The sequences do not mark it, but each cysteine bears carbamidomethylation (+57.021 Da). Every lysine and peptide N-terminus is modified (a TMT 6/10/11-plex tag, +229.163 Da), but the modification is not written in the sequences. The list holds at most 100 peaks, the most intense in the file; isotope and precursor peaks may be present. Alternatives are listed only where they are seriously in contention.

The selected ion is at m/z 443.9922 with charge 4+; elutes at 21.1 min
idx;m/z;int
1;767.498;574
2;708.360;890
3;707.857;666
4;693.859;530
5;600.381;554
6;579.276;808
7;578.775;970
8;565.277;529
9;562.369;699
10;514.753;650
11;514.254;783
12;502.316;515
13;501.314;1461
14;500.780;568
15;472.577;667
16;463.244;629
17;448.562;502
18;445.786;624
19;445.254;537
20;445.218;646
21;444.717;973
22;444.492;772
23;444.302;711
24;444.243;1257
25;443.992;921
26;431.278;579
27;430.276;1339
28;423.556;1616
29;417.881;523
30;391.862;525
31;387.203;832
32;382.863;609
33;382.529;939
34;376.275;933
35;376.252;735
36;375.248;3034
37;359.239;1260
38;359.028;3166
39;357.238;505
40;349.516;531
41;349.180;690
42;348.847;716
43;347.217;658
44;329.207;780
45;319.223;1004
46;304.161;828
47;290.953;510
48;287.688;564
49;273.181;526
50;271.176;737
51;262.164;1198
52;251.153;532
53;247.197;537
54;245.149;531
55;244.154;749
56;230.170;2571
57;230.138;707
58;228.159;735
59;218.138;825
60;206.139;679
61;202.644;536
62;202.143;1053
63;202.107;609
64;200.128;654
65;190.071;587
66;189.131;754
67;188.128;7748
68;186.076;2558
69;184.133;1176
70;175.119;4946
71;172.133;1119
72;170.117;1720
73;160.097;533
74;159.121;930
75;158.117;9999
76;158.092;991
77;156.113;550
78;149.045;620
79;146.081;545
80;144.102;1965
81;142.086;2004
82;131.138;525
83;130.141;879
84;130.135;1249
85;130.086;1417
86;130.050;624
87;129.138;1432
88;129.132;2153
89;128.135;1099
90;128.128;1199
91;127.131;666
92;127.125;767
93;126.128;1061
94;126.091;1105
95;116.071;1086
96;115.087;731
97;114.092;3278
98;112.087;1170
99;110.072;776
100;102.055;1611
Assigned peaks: 175.119 is y1 +R; 359.239 is y3 +AI; 430.276 is y4 +A; 501.314 is y5 +A; 600.381 is y6 +V; 500.780 is y9^2 +DRE; 387.203 is b4^2; 348.847 is b6^3 +DR; 391.862 is b7^3 +E; 448.562 is b9^3 +VA; 707.857 is b10^2 +A; 158.092 is y1-NH3; 271.176 is y2-NH3; 514.254 is b6-NH3^2; 578.775 is b7-NH3^2; 443.992 is p^4; 102.055 is imm. E; 112.087 is imm. R-NH3; 230.170 is whole tag; 126.128 is tag reporter; 127.125 is tag reporter; 127.131 is tag reporter; 128.128 is tag reporter; 128.135 is tag reporter; 129.132 is tag reporter; 129.138 is tag reporter; 130.135 is tag reporter; 130.141 is tag reporter; 131.138 is tag reporter; 349.180 is b6^3+i; 349.516 is b6^3+2i; 431.278 is y4+i; 444.243 is p^4+i; 444.492 is p^4+2i; 502.316 is y5+i; 514.753 is b6-NH3^2+i; 579.276 is b7-NH3^2+i; 708.360 is b10^2+i
Putative IDs:
1. REEEDREVAAAIR	99%
Molecular formula: C70[13C]4H126N23[15N]O26; Theoretical neutral mass: 1771.9380 Da; Error: +1.0 ppm; Explained intensity: 35%; Bond coverage: 7 of 12; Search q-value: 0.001; From protein: E3 ubiquitin-protein ligase ZNF598 (Znf598, Q80YR4); Taxon: Mus musculus; Order taken from the database: R1-E4, D5-R6, A11-I12

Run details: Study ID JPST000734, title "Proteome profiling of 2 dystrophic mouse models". Source organism: Mus musculus. Sample details: strain: C57BL/6 background; material: tibialis anterior muscle; health: mixed: healthy and Duchenne muscular dystrophy models; multiplexed genotypes: wild type, mdx, mdx52 (3 mice each); fraction: IEF fraction 52. The proteins were cleaved with trypsin. Instrument: Q Exactive, HCD.